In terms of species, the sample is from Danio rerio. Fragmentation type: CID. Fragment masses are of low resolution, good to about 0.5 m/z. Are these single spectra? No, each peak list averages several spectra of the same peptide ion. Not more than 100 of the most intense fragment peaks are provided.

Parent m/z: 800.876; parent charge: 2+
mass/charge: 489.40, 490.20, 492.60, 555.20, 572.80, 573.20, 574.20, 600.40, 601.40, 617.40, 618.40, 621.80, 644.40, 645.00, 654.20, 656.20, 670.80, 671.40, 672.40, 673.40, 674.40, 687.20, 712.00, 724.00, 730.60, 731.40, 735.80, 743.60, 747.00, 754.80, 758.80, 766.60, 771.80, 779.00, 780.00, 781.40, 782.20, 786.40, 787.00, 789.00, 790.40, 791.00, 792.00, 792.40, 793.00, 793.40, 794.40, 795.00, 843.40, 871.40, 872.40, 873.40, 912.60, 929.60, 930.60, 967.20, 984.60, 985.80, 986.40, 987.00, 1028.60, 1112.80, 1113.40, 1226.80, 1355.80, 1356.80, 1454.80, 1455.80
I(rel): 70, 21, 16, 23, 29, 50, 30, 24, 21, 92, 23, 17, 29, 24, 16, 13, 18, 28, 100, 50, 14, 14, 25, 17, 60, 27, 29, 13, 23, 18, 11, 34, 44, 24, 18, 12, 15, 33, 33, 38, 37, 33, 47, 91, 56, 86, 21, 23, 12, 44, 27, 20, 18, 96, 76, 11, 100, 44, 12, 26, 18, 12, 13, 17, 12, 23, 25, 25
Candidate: Q[Gln->pyro-Glu]SDSGDVQALQNEVK
Confidence in the match: 99%
Mods: cyclisation to pyroglutamate on Q1
Monoisotopic mass: 1599.7376 Da
Matched intensity: 45%
Peak identities: 984.60 (b10), 672.40 (b7), 929.60 (y8), 617.40 (y5), 489.40 (y4), 730.60 (y6), 673.40 (b7 M+1), 573.20 (b6), 792.00 (p-H2O++), 871.40 (b9), 644.40 (y12++ or a7), 731.40 (y6 M+1), 872.40 (b9 M+1), 1454.80 (b14), 1455.80 (b14 M+1), 600.40 (y5-NH3), 618.40 (y5 M+1), 555.20 (b6-H2O), 490.20 (y4 M+1), 912.60 (y8-NH3), 1028.60 (y9), 843.40 (a9), 1355.80 (b13)